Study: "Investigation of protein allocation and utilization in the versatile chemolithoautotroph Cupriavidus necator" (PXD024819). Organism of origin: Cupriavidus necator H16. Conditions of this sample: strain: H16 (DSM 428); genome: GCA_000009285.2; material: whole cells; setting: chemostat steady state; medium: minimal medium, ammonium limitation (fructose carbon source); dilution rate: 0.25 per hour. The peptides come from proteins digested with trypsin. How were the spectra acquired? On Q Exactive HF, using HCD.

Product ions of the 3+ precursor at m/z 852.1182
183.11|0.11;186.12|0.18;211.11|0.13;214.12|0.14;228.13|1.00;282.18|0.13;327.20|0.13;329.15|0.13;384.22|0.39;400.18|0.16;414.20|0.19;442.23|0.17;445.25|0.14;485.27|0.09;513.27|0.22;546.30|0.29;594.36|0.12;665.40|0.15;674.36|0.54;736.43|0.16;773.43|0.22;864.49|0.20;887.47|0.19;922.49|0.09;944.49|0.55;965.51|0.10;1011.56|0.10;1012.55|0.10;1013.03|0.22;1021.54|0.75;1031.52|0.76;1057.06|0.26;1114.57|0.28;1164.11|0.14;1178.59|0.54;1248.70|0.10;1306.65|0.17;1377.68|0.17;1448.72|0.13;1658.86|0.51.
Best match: LNVDAPTGKPIAAQFSGNVQTGNVR - 0.99
Monoisotopic mass: 2553.3299 Da; Error: +1.1 ppm; Cleavages seen: 17 of 24; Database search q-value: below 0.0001; Source protein: Conserved hypothetical membrane protein (H16_B2071, Q0JZH1); Location: 787-811; Neutral mass: 2553.333 Da
Fragment annotation: internal GK (186.12) | b2-NH3 (211.11) | internal NV (214.12) | b2 (228.13) | internal PIA (282.18) | b3 (327.20) | internal NVD (329.15) | internal PTGK (384.22) | internal NVDA (400.18) | b4 (442.23) | y4 (445.25) | a5 (485.27) | b5 (513.27) | y5 (546.30) | internal PTGKPI (594.36) | y6 (674.36) | y7 (773.43) | y8 (887.47) | y18++ (922.49) | y9 (944.49) | y20-NH3++ (1013.03) | y20++ (1021.54) | y10 (1031.52) | y21++ (1057.06) | y22++ (1114.57) | y23++ (1164.11) | y11 (1178.59) | b13 (1248.70) | y12 (1306.65) | y13 (1377.68) | y14 (1448.72) | y16 (1658.86)